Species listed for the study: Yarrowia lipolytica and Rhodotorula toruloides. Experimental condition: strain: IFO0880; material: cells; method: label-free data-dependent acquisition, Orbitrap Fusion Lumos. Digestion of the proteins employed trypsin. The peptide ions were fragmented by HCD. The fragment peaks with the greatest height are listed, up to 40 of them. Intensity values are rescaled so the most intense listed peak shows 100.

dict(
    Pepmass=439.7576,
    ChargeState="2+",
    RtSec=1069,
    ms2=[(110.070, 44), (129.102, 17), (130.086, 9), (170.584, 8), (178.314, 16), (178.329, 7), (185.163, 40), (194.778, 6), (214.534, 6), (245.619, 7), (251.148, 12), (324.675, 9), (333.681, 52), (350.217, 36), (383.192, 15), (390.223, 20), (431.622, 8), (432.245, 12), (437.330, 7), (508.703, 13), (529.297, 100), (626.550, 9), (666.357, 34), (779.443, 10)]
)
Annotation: 432.245 -> y4, 529.297 -> y5, 666.357 -> y6, 333.681 -> y6^2, 779.443 -> y7, 390.223 -> y7^2, 350.217 -> b3, 129.102 -> y1-H2O, 130.086 -> y1-NH3, 324.675 -> y6-H2O^2, 185.163 -> a2, 251.148 -> int. LH, 383.192 -> int. PGVE, 110.070 -> imm(H)
Matches: {"VLHPGVEK": "confident"}
Molecular formula: C40H67N11O11
Theoretical neutral mass: 877.5022 Da
Explained intensity: 83%
Bond coverage: 4 of 7
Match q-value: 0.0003
Measured neutral mass: 877.501 Da
Order not shown by the fragments: G5-K8